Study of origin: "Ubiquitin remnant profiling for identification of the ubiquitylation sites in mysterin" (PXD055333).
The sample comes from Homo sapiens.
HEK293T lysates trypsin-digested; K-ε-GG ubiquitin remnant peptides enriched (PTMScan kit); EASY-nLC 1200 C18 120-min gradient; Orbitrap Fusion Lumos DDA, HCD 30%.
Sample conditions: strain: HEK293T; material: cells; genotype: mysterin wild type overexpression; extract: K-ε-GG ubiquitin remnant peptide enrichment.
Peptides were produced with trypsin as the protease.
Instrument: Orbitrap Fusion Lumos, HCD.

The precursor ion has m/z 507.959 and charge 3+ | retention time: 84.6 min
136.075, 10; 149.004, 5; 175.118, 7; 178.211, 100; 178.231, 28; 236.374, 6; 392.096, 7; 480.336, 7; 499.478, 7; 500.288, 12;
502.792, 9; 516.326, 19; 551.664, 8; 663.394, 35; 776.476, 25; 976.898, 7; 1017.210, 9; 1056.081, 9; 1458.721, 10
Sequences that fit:
1) QLYLPMLFK[GG]VR (99%)
Modifications: a diglycine remnant of ubiquitin on K9 | Theoretical neutral mass: 1520.8537 Da | Share of listed intensity explained: 36% | Backbone bonds with an ion: 5 of 10 | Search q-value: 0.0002 | From protein: Exportin-1 (XPO1, O14980) | Taxon: Homo sapiens | Order taken from the database: Q1-L4, P5-M6, K9-V10
Matched peaks:
- 175.118: y1+
- 516.326: y3+
- 663.394: y4+
- 776.476: y5+
- 502.792: y7++
- 500.288: b4-H2O+
- 136.075: immonium Y